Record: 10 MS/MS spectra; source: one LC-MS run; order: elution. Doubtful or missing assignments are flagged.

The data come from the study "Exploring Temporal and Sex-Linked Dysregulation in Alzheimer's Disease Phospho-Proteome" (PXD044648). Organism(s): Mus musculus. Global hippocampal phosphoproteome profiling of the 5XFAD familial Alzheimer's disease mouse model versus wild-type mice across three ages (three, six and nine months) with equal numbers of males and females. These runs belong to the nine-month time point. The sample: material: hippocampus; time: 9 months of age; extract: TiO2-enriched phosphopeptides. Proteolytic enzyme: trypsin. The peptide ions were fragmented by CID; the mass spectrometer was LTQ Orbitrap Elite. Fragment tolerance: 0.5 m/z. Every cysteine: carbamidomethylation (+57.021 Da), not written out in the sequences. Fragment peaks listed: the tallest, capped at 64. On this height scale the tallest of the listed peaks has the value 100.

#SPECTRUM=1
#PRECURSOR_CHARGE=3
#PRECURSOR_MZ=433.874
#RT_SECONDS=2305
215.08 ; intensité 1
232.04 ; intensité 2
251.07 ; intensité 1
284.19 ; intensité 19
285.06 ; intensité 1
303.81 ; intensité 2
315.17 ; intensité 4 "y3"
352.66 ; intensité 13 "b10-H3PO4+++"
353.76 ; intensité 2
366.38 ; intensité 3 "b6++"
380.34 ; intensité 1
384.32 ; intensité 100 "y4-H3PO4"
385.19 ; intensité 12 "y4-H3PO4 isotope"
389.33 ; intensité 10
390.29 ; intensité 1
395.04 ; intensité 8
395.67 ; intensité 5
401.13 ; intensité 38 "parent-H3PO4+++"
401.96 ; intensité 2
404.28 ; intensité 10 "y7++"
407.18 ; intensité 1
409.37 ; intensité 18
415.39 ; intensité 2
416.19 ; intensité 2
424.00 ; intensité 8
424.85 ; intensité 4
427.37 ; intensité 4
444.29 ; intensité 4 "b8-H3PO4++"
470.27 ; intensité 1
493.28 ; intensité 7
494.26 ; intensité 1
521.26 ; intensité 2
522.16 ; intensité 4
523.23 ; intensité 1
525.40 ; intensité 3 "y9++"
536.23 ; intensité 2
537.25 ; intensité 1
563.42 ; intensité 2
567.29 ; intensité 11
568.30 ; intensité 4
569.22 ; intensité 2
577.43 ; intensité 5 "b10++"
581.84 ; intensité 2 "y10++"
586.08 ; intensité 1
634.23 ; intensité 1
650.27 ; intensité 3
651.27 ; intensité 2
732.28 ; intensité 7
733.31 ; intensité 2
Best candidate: HLLETHSS[Phospho]PAK
Estimated probability: 75%
Other candidates: HLLETHS[Phospho]SPAK (25%)

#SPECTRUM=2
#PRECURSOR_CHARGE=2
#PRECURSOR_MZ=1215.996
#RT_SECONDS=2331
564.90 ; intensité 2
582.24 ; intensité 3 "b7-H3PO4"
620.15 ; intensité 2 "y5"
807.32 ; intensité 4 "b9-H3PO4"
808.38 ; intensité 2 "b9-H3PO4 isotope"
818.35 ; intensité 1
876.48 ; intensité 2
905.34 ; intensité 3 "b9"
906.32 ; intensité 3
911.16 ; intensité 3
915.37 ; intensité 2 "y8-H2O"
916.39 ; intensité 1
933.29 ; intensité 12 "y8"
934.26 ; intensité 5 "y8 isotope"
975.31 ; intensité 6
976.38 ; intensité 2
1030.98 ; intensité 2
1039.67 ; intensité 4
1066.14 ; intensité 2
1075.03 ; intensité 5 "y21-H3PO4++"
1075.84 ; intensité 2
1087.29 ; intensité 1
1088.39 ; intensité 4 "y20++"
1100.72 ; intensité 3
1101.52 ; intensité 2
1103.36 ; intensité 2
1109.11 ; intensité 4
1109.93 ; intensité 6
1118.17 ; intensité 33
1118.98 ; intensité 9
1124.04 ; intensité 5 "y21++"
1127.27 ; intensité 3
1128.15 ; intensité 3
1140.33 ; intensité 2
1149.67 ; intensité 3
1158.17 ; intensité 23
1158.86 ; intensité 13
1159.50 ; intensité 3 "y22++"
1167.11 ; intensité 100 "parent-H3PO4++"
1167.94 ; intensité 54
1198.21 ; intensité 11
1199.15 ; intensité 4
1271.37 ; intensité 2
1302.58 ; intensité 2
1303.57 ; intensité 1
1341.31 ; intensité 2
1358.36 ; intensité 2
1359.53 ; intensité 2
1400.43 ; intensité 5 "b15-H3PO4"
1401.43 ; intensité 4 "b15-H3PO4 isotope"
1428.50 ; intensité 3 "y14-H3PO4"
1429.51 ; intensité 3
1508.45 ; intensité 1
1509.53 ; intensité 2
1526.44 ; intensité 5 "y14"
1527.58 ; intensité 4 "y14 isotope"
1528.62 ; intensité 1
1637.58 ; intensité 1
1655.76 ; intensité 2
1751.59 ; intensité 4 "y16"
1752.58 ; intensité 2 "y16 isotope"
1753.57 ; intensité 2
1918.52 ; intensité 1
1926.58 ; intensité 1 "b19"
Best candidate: LAAGAES[Phospho]PQPASGNS[Phospho]PSEDDRSK
Estimated probability: 80%
Other candidates: LAAGAES[Phospho]PQPASGNSPS[Phospho]EDDRSK (10%)

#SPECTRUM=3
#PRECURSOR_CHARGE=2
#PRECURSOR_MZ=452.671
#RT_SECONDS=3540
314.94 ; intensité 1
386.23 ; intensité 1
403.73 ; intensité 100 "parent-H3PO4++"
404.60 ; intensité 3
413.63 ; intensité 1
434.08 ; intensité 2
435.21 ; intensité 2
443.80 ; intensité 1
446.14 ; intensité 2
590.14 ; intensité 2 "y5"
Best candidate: M[Oxidation]S[Phospho]RSGDR
Estimated probability: 85%
Other candidates: M[Oxidation]SRS[Phospho]GDR (5%)
Calculated mass: 903.3270 Da | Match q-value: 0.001 | Order not fixed by the main ion series: M1-S2, R3-R7

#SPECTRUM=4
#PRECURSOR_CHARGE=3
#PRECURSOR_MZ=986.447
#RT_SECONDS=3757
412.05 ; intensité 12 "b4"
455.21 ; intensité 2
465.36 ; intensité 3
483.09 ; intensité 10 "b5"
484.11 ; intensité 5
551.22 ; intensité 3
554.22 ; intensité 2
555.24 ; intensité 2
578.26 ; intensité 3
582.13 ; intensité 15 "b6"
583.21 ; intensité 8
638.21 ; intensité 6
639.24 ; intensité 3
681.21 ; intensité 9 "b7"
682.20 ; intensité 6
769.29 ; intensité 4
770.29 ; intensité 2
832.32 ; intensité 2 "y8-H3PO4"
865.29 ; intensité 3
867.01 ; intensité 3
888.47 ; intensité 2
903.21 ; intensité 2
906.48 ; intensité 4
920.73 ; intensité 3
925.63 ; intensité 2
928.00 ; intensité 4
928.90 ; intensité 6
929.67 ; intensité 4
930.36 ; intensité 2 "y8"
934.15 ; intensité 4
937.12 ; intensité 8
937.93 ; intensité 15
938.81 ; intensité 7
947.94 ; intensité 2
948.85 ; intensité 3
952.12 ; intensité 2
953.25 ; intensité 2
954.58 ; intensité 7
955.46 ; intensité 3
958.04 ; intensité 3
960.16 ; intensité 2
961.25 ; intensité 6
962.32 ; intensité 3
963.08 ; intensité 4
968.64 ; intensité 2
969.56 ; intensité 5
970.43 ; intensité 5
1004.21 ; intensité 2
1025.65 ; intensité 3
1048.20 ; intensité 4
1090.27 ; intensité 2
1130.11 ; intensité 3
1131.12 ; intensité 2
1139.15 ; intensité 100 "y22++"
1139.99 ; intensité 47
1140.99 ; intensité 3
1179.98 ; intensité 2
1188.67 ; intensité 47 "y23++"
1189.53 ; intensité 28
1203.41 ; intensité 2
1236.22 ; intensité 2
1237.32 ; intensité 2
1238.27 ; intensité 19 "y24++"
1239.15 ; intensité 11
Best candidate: [Gln->pyro-Glu]-QENGAVVPLQAGDGEEGPAPQPHS[Phospho]PPSTK
Estimated probability: 70%
Other candidates: [Gln->pyro-Glu]-QENGAVVPLQAGDGEEGPAPQPHSPPS[Phospho]TK (15%); [Gln->pyro-Glu]-QENGAVVPLQAGDGEEGPAPQPHSPPST[Phospho]K (5%)

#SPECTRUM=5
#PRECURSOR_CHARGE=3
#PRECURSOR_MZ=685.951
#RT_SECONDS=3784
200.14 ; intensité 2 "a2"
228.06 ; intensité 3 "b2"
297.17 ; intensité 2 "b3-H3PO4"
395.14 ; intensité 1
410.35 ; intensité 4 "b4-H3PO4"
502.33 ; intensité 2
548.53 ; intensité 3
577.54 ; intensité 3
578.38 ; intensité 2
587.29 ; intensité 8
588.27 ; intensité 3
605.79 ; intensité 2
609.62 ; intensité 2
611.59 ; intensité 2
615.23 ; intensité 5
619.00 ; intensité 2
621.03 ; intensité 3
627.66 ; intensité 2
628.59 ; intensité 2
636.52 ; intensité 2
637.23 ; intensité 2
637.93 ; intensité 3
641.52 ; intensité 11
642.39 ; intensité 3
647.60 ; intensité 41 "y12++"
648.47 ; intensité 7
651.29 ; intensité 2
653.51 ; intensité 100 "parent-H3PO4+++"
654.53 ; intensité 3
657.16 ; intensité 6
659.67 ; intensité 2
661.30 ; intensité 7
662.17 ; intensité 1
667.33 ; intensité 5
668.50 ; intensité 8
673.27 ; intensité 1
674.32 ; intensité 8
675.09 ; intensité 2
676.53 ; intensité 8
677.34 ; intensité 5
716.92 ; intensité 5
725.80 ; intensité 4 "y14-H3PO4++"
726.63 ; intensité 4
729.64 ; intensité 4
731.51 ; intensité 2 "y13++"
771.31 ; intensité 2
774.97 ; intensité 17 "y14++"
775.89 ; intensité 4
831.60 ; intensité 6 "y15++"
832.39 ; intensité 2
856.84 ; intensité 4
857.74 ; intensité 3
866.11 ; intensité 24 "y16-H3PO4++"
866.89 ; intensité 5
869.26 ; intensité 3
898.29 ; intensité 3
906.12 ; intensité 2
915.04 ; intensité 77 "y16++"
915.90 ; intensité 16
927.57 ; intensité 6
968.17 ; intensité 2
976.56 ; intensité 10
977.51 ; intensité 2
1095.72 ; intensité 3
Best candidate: NIS[Phospho]LSS[Phospho]EEEAEGLAGHPR
Estimated probability: 60%
Other candidates: NIS[Phospho]LS[Phospho]SEEEAEGLAGHPR (30%)

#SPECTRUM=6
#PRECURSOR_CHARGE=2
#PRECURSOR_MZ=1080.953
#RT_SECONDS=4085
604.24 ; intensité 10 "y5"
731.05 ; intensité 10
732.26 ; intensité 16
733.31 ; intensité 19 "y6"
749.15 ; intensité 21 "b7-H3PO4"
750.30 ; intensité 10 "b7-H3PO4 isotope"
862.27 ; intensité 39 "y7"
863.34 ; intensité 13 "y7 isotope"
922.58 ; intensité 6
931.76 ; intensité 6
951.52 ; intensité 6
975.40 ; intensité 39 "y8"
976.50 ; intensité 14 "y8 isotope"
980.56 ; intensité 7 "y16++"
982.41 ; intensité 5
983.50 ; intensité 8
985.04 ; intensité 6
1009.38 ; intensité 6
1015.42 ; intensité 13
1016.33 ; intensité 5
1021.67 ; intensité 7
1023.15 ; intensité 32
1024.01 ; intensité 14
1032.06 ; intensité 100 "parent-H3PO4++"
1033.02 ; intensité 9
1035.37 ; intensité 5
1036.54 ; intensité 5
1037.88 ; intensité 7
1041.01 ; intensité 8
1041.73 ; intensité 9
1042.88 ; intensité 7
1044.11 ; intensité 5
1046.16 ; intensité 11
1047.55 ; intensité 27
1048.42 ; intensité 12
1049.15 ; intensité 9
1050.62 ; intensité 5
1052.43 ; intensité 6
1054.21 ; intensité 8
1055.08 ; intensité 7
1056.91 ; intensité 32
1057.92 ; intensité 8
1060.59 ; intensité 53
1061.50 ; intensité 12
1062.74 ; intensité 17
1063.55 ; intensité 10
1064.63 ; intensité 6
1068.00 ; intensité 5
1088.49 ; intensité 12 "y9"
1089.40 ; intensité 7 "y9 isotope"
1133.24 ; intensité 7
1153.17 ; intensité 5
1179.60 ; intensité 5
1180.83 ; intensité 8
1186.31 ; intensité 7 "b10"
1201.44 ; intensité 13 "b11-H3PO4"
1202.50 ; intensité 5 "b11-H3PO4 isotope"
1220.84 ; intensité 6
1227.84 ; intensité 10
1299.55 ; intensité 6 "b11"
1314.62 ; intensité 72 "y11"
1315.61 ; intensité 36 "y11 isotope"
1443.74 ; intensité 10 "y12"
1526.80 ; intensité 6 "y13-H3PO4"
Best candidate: NSGYDT[Phospho]EPEIIEETNVDR
Estimated probability: 80%
Other candidates: NS[Phospho]GYDTEPEIIEETNVDR (20%)

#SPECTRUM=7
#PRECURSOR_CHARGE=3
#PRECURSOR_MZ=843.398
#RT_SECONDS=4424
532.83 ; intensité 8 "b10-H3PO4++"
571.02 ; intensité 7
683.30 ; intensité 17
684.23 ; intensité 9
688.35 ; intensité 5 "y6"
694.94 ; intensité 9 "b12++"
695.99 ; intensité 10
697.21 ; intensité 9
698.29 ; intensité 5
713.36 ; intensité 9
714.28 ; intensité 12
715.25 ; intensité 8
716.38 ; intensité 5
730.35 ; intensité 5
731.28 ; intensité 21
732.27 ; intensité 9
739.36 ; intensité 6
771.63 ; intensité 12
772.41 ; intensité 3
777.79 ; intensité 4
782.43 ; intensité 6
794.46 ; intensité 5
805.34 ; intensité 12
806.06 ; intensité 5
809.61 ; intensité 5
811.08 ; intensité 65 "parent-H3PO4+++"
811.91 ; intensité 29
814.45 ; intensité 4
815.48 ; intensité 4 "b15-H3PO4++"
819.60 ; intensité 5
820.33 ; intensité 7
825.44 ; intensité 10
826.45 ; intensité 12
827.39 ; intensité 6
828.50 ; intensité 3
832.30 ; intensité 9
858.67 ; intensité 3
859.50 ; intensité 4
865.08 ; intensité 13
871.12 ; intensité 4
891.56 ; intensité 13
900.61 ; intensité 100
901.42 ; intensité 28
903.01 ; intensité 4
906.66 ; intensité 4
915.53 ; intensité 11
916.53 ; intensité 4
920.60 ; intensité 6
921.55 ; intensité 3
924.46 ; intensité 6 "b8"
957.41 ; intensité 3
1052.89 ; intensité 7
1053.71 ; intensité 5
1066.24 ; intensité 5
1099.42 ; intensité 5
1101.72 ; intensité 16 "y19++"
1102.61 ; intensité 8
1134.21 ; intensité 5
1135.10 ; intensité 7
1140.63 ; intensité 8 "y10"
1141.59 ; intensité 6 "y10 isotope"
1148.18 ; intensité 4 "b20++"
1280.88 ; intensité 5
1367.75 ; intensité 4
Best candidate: TPQPCSRPAS[Phospho]PEPELLPELDSK
Estimated probability: 85%
Other candidates: none
Calculated mass: 2527.1666 Da | Order not fixed by the main ion series: T1-Q3, P4-P8, A9-E12, P13-L16, P17-D20, S21-K22

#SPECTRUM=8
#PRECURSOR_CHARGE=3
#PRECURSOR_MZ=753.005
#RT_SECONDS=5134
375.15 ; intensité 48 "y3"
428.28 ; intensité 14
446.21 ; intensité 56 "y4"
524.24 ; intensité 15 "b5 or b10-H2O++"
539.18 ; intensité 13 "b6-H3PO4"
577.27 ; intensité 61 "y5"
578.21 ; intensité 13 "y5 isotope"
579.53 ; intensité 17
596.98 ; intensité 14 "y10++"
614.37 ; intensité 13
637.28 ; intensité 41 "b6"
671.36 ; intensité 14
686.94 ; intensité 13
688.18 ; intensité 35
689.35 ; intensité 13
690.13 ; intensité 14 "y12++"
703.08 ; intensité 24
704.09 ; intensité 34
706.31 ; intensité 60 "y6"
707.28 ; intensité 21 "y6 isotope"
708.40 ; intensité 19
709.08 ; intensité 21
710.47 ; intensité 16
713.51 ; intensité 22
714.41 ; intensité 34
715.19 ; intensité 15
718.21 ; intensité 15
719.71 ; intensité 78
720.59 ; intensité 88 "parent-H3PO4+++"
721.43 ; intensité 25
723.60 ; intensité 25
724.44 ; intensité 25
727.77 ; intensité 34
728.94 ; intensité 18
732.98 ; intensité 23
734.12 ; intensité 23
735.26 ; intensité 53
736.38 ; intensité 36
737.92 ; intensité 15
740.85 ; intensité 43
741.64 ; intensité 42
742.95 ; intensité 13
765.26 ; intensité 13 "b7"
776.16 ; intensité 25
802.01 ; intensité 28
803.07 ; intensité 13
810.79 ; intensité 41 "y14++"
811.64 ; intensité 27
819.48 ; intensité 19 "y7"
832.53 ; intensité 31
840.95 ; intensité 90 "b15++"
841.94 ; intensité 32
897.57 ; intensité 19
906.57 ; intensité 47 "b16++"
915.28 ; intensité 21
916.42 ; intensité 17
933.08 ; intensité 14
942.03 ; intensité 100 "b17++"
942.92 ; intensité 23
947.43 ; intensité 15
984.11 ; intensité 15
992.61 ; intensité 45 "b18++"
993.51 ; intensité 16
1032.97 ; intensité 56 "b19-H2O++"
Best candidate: TSS[Phospho]PAIQNSVEDELEMATVR
Estimated probability: 75%
Other candidates: TS[Phospho]SPAIQNSVEDELEMATVR (20%); T[Phospho]SSPAIQNSVEDELEMATVR (5%)

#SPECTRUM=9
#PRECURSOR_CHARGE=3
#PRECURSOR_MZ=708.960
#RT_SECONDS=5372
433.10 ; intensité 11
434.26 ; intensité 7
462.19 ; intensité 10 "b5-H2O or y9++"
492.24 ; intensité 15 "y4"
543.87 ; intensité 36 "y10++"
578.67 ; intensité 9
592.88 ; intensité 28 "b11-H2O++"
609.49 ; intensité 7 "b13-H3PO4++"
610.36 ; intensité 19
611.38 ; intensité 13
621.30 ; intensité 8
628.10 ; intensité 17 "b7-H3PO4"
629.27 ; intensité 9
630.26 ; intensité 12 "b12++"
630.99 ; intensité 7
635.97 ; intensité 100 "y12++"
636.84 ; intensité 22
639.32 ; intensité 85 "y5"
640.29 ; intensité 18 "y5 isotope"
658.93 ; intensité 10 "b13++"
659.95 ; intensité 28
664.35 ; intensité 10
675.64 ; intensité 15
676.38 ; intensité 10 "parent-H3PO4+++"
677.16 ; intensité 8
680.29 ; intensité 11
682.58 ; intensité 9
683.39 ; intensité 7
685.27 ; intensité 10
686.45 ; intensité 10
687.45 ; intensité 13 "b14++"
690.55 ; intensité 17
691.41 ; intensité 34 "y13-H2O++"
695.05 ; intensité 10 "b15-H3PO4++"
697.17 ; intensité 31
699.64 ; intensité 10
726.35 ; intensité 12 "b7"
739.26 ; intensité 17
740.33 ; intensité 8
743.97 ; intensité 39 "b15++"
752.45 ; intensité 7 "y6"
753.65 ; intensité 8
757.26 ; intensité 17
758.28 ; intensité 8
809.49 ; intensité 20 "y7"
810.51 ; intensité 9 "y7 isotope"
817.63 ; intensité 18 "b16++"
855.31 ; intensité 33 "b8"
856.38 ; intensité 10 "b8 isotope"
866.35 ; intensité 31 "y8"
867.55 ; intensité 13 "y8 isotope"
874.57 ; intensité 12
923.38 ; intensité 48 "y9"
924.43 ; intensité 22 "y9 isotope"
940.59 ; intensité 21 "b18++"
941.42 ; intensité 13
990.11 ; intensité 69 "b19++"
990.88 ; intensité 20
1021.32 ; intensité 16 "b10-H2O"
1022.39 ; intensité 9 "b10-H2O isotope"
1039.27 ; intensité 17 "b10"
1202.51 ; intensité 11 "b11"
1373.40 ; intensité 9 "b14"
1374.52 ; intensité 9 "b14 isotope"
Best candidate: GASS[Phospho]PDMEPSYGGGLFDMVK
Estimated probability: 70%
Other candidates: GAS[Phospho]SPDMEPSYGGGLFDMVK (20%)

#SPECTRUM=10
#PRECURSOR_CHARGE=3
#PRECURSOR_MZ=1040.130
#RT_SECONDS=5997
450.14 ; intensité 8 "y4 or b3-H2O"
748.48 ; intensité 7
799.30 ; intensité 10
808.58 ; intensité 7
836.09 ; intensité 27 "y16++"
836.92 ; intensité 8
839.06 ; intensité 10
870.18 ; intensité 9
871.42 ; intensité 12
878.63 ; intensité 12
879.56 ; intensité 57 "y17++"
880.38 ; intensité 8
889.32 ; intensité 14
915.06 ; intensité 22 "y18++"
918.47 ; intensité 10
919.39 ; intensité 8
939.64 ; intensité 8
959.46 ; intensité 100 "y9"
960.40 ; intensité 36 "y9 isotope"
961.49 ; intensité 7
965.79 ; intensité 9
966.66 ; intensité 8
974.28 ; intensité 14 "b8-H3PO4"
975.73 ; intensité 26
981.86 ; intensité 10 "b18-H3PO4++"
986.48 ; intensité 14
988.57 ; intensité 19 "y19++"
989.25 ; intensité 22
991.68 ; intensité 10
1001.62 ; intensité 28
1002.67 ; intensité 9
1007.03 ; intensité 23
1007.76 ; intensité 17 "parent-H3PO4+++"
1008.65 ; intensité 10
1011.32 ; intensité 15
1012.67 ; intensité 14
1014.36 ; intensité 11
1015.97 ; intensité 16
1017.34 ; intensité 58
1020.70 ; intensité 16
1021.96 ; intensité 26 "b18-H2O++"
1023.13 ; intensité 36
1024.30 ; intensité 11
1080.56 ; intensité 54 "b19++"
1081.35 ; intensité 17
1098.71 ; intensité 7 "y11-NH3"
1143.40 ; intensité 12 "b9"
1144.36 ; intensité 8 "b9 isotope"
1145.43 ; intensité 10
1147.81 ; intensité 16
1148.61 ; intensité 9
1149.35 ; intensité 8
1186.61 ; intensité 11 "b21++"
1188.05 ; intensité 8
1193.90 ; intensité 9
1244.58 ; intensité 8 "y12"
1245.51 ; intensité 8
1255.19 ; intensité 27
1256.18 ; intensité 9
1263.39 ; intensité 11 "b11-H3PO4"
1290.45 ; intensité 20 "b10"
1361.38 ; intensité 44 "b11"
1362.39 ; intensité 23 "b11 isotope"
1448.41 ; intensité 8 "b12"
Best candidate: WNS[Phospho]NDFIDAFASPTEVEGVPDPTVMATK
Estimated probability: 90%
Other candidates: none
Calculated mass: 3117.3678 Da | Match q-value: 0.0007 | Order not fixed by the main ion series: W1-A9, P13-V16, E17-V19, P20-D21, P22-K28